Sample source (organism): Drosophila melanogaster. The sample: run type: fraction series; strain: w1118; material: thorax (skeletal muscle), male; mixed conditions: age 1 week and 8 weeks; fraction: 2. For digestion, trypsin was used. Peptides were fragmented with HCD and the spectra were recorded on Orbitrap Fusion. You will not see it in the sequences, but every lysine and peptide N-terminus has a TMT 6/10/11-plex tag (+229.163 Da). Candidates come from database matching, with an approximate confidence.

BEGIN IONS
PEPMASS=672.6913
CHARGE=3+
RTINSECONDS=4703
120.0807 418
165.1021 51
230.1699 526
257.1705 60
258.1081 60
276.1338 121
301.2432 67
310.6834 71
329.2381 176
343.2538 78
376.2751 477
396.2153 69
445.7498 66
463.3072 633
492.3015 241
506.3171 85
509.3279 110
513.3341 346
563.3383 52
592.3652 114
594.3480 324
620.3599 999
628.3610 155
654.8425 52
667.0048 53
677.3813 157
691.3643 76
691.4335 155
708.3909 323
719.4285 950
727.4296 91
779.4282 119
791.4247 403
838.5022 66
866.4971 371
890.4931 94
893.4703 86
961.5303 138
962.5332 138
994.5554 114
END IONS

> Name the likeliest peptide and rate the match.
VYQVFQENANMSK
Confidence: high, 99%
Other possibilities: none found

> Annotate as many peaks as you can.
120.08: Imm-F
230.17: cleaved tag
258.11: int QE
276.13: int FQ
301.24: a1
329.24: b1
376.28: y1
463.31: y2
492.30: b2
592.37: a3
594.35: y3
620.36: b3
691.36: y4-NH3
691.43: a4
708.39: y4
719.43: b4
779.43: y5
838.50: a5
866.50: b5
893.47: y6
994.56: b6
Looks chimeric with: LYGNNVAVNLVDHK, 3+, precursor 672.05. Ions: b2 506.32, y2 513.33, b3 563.34, y3 628.36, b4 677.38, y4 727.43, b5 791.42, b6 890.49, b7 961.53